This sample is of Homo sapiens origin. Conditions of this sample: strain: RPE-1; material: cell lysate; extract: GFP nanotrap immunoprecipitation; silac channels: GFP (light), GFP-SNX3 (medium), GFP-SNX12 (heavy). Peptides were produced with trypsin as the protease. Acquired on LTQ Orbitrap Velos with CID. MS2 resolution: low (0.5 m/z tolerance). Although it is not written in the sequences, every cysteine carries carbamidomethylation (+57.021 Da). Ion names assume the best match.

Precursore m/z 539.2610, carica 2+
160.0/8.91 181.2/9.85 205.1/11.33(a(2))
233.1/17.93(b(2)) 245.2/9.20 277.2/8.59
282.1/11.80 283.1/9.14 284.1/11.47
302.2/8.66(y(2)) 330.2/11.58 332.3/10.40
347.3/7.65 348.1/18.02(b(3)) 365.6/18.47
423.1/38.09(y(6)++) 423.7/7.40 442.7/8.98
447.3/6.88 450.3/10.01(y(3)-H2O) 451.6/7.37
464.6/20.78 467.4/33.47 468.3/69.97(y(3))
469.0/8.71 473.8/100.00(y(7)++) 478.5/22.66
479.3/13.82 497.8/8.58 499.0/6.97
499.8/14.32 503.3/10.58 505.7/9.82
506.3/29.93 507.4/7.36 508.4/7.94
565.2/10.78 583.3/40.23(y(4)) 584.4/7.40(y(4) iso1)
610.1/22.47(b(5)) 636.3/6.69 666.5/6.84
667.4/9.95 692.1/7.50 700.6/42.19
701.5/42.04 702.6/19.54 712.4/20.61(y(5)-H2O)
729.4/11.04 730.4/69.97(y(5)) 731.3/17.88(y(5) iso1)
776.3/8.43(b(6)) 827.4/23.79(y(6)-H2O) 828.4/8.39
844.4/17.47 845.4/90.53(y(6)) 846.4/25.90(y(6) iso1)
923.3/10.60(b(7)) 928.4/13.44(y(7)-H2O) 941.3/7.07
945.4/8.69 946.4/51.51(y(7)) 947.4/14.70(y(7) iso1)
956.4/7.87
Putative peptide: MTDFDR[Label:13C(6)15N(4)]FK[Label:13C(6)15N(2)] 99%
Modified residues: a heavy SILAC label on R6 and a heavy SILAC label on K8; Calculated mass: 1076.5080 Da; Precursor mass error: -0.5 ppm; Matched intensity: 56%; Cleavages seen: 7 of 7; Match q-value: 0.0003; Source protein: Large ribosomal subunit protein eL14 (RPL14, P50914); Protein positions: 104-111; Precursor neutral mass: 1076.507 Da; Stretches of unproven order: none